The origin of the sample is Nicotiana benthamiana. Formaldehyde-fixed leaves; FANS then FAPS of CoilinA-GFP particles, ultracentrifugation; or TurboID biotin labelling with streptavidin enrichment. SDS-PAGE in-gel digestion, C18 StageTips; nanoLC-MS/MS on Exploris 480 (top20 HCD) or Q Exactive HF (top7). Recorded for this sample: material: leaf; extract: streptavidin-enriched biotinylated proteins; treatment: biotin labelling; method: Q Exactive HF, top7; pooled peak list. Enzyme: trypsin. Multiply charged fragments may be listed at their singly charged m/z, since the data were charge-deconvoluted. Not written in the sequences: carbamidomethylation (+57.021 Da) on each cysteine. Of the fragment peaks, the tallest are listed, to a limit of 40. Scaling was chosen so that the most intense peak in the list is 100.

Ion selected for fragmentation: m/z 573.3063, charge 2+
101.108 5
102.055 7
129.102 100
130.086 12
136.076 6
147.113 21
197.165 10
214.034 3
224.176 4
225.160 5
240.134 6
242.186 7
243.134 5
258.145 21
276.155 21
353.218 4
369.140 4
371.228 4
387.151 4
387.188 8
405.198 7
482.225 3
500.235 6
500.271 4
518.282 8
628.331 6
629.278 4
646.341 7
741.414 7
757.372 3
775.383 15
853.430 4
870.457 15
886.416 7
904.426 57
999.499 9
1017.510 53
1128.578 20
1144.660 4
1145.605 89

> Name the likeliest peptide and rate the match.
KLEEQLEEK
P(correct): 99%

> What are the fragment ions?
y1 147.113, y2 276.155, y3 405.198, y4 518.282, y5 646.341, y6 775.383, y7 904.426, y8 1017.510, b2 242.186, b3 371.228, b4 500.271, b5 628.331, b6 741.414, b7 870.457, b8 999.499, y1-H2O 129.102, y1-NH3 130.086, y2-H2O 258.145, y3-H2O 387.188, y6-H2O 757.372, y7-H2O 886.416, b2-H2O 224.176, b2-NH3 225.160, b3-H2O 353.218, b7-NH3 853.430, a1 101.108, precursor 1145.605, int LE 243.134, int EEQ-H2O 369.140, int EEQ 387.151, int LEEQ 500.235, imm(E) 102.055

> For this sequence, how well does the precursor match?
The expected m/z is 573.3061, making the error +0.4 ppm.

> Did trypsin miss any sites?
Missed sites: 1, after K1.

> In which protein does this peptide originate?
Remorin (LOC107803249, A0A1S4B0Q0, Nicotiana tabacum), residues 108 to 116; it is shared, with other genes numbering 1.